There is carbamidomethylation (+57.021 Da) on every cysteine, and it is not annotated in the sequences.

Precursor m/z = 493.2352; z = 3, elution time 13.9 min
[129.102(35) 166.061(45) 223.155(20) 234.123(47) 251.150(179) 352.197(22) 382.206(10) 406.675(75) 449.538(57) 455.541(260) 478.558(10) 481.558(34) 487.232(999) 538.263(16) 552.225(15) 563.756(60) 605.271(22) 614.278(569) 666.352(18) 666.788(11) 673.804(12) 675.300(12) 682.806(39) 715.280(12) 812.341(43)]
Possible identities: {"IHTGEKPYMCNK": 0.99}
Mods: only the fixed ones
Mass error: -1.1 ppm
Assignments:
[129.102(35)(y1-18) 166.061(45)(none) 223.155(20)(a2) 234.123(47)(none) 251.150(179)(b2) 352.197(22)(b3) 382.206(10)(b7(2+)) 406.675(75)(y6(2+)) 449.538(57)(none) 455.541(260)(y11(3+)) 478.558(10)(none) 481.558(34)(none) 487.232(999)(prec-18(3+)) 538.263(16)(b5) 552.225(15)(y4) 563.756(60)(y9(2+)) 605.271(22)(y10-18(2+)) 614.278(569)(y10(2+)) 666.352(18)(b6) 666.788(11)(none) 673.804(12)(y11-18(2+)) 675.300(12)(none) 682.806(39)(y11(2+)) 715.280(12)(none) 812.341(43)(y6)]

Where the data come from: Experimental condition: run type: standard. Peptide fragmentation: HCD. Sample: chemically synthesised peptides.